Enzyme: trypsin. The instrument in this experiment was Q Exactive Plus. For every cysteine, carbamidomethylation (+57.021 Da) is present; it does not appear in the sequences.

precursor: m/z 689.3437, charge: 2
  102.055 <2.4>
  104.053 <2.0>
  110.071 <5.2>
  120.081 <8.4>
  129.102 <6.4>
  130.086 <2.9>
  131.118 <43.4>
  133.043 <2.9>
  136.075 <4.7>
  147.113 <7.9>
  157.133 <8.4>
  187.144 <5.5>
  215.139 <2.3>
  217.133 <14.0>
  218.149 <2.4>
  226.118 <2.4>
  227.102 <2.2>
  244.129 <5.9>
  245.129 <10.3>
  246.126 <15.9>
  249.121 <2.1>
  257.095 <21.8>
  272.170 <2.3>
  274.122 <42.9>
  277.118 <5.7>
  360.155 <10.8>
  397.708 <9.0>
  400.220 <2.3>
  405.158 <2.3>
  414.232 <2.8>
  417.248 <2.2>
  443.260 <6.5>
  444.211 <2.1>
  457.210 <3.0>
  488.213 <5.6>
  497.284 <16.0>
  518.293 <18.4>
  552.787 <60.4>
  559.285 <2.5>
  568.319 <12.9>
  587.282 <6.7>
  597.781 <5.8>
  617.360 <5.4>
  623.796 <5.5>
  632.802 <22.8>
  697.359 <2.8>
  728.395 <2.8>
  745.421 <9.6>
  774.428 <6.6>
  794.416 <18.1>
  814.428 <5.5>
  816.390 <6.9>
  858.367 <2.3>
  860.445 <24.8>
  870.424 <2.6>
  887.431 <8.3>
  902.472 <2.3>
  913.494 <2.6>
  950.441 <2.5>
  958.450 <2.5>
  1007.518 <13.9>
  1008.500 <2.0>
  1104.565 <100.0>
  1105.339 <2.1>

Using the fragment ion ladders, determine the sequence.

At charge 2+, a precursor m/z of 689.3437 gives a neutral mass of 1376.673 Da.

y ladder, read from the C-terminal end, beginning with water plus a proton (19.018):
y1 147.113: +128.095 = K
y2 218.149: +71.036 = A
y4 417.248: +199.099 = tentatively A + Q, order unknown
y5 518.293: +101.045 = T
y6 617.360: +99.067 = V
y7 745.421: +128.061 = Q
y8 860.445: +115.024 = D
y9 1007.518: +147.073 = F
y10 1104.565: +97.047 = P
End of the y ladder to MH+: 273.12 = tentatively C(+57.02) + L/I, or S + W, order unknown

So far the sequence reads (273.12 Da)PFDQVT(199.099 Da)AK, with masses in place of the unread parts.

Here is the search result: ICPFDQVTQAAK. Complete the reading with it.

The gap of 273.12 is IC[Carbamidomethyl], calculated 273.115.
The gap of 199.099 is QA, calculated 199.096.
Whole peptide: calculated 1376.676 Da, measured 1376.673.

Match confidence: 0.99
Annotation:
120.081	imm(F)
129.102	y1-H2O+
130.086	y1-NH3+
133.043	imm(C(cam))
147.113	y1+
217.133	internal PF-CO
218.149	y2+
245.129	internal PF
246.126	a2+
274.122	b2+
360.155	internal PFD
400.220	y4-NH3+
405.158	internal CPF
417.248	y4+
444.211	internal DQVT
488.213	internal PFDQ
518.293	y5+
552.787	y10++
587.282	internal PFDQV
617.360	y6+
623.796	y11-H2O++
632.802	y11++
728.395	y7-NH3+
745.421	y7+
860.445	y8+
1007.518	y9+
1104.565	y10+